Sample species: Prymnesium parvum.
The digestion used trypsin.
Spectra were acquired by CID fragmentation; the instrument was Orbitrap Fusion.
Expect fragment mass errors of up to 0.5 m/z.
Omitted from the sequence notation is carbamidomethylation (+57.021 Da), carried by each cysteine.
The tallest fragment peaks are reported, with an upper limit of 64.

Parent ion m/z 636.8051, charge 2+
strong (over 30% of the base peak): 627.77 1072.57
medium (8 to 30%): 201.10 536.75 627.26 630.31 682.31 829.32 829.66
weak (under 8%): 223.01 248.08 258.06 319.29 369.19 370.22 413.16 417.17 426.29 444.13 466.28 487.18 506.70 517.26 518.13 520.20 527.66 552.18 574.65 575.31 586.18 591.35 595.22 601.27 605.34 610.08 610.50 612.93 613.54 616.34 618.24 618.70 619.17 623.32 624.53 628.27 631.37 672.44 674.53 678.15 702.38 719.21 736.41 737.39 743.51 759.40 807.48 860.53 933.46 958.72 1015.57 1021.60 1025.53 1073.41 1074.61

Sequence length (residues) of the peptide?
It has 12 residues.

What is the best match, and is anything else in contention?
SIGGEFSEFATK
Posterior probability: 99%
Could also be: n/a

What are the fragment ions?
y2 248.08 | y3 319.29 | y4 466.28 | y5 595.22 | y6 682.31 | y7 829.32 | y9 1015.57 | y10 1072.57 | y10++ 536.75 | b2 201.10 | b3 258.06 | b5 444.13 | b6 591.35 | b7 678.15 | b8 807.48 | b10 1025.53 | b5-H2O 426.29 | prec-H2O++ 627.77 | y10 iso1 1073.41